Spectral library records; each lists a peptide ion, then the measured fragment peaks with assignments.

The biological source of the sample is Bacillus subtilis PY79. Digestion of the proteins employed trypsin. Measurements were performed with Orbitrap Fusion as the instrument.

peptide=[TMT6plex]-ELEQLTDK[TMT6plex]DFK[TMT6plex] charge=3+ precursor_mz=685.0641
110.071 3
120.081 2 immonium F
136.076 4
176.160 4
188.160 3
230.171 25 whole tag
248.181 5
259.273 100
306.109 2
315.260 2
331.219 4 a1
359.214 8 b1
376.277 14 y1
405.178 2
444.303 2 a2
472.299 5 b2
523.346 14 y2
573.347 2 a3
601.342 7 b3
621.339 4
636.431 3
638.373 3 y3
644.358 2
663.870 2
676.859 3
689.418 2
729.402 7 b4
766.429 2
816.471 3
837.506 3
838.505 5
842.485 3 b5
848.492 2
852.480 3
881.384 2
943.535 2 b6
948.027 5
953.534 2
995.631 14 y4
1054.581 3
1058.562 7 b7
1138.601 3
1169.604 2
1194.580 3
1211.603 3
1211.716 3 y6
1324.792 2 y7
1370.738 3
1373.720 4
1424.770 2
1435.825 2 y8-17
1452.850 2 y8
1530.836 7 b9
1537.836 2
1581.892 3 y9
1720.900 2
1736.928 3
1738.926 6
1824.018 3
1852.038 2
1878.032 11
1896.052 52
2035.158 4
2053.174 53 precursor
Conf.: secure

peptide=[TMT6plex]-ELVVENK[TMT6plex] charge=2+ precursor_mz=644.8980
110.072 4
120.081 1
136.076 2
176.160 5
178.233 1
188.160 4
230.171 32 whole tag
248.182 3
259.265 100
313.245 1
315.260 2
331.219 6 a1
343.255 1
359.214 16 b1
376.277 11 y1
380.243 1
433.299 2
444.304 5 a2
447.315 1
472.299 19 b2
490.321 7 y2
494.300 2
543.373 4 a3
546.384 2
559.306 5
570.382 1
571.368 17 b3
601.352 1 y3-18
602.446 2
619.364 8 y3
628.426 1
630.379 2
658.376 3
670.437 8 b4
718.433 10 y4
771.484 2 a5
799.480 7 b5
817.502 5 y5
913.528 2 b6
914.509 2
930.585 5 y6
931.536 2
972.440 1
1059.626 2
1087.469 1
1088.648 1
1113.640 5
1130.660 20
1271.764 2
Conf.: secure

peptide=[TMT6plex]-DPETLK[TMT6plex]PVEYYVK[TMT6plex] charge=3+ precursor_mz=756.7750
110.072 4
120.081 3
136.076 4 immonium Y
169.134 2
175.119 2
176.160 5
188.160 4
197.129 1
227.103 1
230.171 33 whole tag
248.182 6
259.267 100
273.213 6
313.245 2
315.261 2
317.259 2
326.172 2 int(PVE)
328.152 2 int(PET)
345.198 19 b1
376.277 13 y1
377.240 1
386.262 2
447.315 2
475.346 6 y2
476.309 2
489.236 2 int(PVEY)
541.329 1
571.295 3 b3
588.321 1
638.410 5 y3
644.348 2 a4
672.343 4 b4
746.463 1
770.501 2
785.428 4 b5
798.496 7 int(PETLK[TMT6plex])
801.473 5 y4
801.964 1
802.458 5
897.408 2
909.454 1
930.516 4 y5
962.567 1 y12^2
968.516 2
984.555 5
1029.586 2 y6
1066.577 3
1114.688 6 a6
1123.657 2
1126.638 17 y7
1142.686 11 b6
1310.813 3 a8
1325.770 2
1338.810 3 b8
1439.856 3 a9
1467.852 7 b9
1483.896 3 y8
1630.914 4 b10
1698.030 2 y10
1765.994 5 a11
1793.976 3 b11
1924.126 8 y12
2110.185 11
2267.315 13
Conf.: secure

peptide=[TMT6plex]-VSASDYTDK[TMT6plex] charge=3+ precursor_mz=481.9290
110.072 11
119.049 4
120.081 3
136.076 71 immonium Y
173.093 6
175.119 4
176.160 5
178.233 4
212.104 7
230.171 45 whole tag
237.124 3
248.181 5
251.103 3
259.263 50
259.275 46
260.125 12
301.245 8 a1
329.240 16 b1
343.255 5
359.214 5
376.277 67 y1
386.261 3
398.261 5 b2-18
416.272 19 b2
444.303 4
447.315 3
459.315 6 a3
463.309 15
469.298 5 b3-18
472.299 9
473.330 6
487.309 20 b3
489.324 4
491.304 49 y2
501.325 6
534.347 7
546.345 3 a4
556.331 11 b4-18
560.362 8
570.347 10
574.342 16 b4
588.357 32
592.352 32 y3
598.342 10
600.357 16
602.337 5
617.384 7
621.379 3
659.430 9
663.426 3
669.415 3
671.358 6 b5-18
683.431 4
687.425 10
689.369 100 b5
711.426 8
740.368 4
774.458 3
782.461 4
824.436 3 a6
852.432 5 b6
881.473 3
898.499 15
951.692 3
Conf.: secure

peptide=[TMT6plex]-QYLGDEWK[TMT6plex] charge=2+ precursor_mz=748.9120
110.071 3
136.076 3 immonium Y
150.114 2
175.119 2
176.160 6
178.231 2
188.160 4
230.171 29 whole tag
247.197 2
248.181 7
259.268 100
330.235 6 a1
345.198 3
358.230 14 b1
376.277 15 y1
484.253 2
489.362 2
493.299 3 a2
499.264 2
501.280 8
521.294 10 b2
562.357 7 y2
606.384 2 a3
634.379 4 b3
673.389 2 b4-18
681.372 4
691.400 11 b4
738.392 19
769.444 2
802.391 2
806.428 14 b5
833.443 4
840.480 4
853.420 5
863.449 8 y5
904.479 4
907.473 2 a6
924.460 3
935.470 7 b6
968.537 5
976.533 6 y6
1032.540 3
1082.530 2
1093.554 2
1115.576 3
1132.602 3
1139.594 8 y7
1195.630 4
1223.625 7
1230.603 2
1259.629 10
1267.663 2
1270.600 4
1287.624 21
1294.653 3
1321.679 3
1322.666 2
1330.667 12
1338.692 18
1341.644 2
1358.666 28
1443.748 3
1471.748 8
1584.831 2
Conf.: secure